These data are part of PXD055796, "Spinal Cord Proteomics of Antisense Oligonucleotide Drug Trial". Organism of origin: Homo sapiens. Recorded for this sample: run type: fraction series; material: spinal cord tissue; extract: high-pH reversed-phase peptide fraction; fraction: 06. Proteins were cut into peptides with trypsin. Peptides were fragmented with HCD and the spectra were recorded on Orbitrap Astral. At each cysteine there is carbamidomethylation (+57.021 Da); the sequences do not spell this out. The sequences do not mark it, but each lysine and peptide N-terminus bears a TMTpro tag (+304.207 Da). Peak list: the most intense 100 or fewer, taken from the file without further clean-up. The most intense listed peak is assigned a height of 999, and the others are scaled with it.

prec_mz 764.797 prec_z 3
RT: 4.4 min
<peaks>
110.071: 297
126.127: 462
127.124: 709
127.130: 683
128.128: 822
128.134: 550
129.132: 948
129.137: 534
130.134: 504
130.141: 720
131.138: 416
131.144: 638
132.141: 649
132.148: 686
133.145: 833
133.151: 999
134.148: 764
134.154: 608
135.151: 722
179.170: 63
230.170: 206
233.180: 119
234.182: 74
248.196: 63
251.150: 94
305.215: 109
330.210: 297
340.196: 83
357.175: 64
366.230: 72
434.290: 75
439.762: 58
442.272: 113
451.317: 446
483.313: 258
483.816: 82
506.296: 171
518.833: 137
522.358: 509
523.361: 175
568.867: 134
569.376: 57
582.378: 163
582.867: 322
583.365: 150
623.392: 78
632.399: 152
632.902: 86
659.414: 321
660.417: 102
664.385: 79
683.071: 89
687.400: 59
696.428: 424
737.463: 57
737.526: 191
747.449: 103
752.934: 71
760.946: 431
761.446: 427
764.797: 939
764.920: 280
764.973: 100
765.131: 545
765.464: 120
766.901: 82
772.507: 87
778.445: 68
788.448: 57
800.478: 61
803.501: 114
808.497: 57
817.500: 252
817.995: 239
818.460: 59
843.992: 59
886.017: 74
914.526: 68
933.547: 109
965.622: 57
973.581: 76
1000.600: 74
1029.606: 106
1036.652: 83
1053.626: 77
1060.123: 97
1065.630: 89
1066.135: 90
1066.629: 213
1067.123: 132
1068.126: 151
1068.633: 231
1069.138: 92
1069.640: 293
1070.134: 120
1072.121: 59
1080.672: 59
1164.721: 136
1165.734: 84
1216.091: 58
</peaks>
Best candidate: KLDAQVQELHAK (prob. 99%)
PTMs: only the fixed ones
Formula: C84[13C]21H177N21[15N]6O28
Matched intensity: 83%
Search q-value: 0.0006
Neutral mass: 2291.369 Da
Order not shown by the fragments: L2-D3
Peak assignments: 133.15 = reporter ion, 129.13 = reporter ion, 764.80 = prec³⁺, 133.15 = reporter ion, 128.13 = reporter ion, 134.15 = reporter ion, 135.15 = reporter ion, 130.14 = reporter ion, 127.12 = reporter ion, 132.15 = reporter ion, 127.13 = reporter ion, 132.14 = reporter ion, 131.14 = reporter ion, 134.15 = reporter ion, 128.13 = reporter ion, 765.13 = prec³⁺ isotope, 129.14 = reporter ion, 522.36 = y2, 130.13 = reporter ion, 126.13 = reporter ion, 451.32 = y1, 760.95 = b8²⁺, 761.45 = b8²⁺ isotope, 696.43 = b7²⁺, 131.14 = reporter ion, 582.87 = b5²⁺, 659.41 = y3, 110.07 = H immonium, 330.21 = y3²⁺, 483.31 = b3²⁺, 817.50 = b9²⁺, 818.00 = b9²⁺ isotope, 737.53 = b1, 523.36 = y2 isotope, 506.30 = y6-H2O²⁺, 632.40 = b6²⁺, 583.37 = b5²⁺ isotope, 518.83 = b4²⁺, 1164.72 = b5, 765.46 = prec³⁺ 2nd isotope, 442.27 = y5-H2O²⁺, 305.22 = tag ion, 1029.61 = y6, 660.42 = y3 isotope, 251.15 = int. LH, 772.51 = y4, 632.90 = b6²⁺ isotope, 1165.73 = b5 isotope, 1036.65 = b4, 483.82 = b3²⁺ isotope, 664.39 = y9²⁺, 623.39 = b6-H2O²⁺, 434.29 = y1-NH3, 886.02 = b10²⁺, 778.45 = y11²⁺, 357.18 = int. VQE, 808.50 = b9-H2O²⁺, 965.62 = b3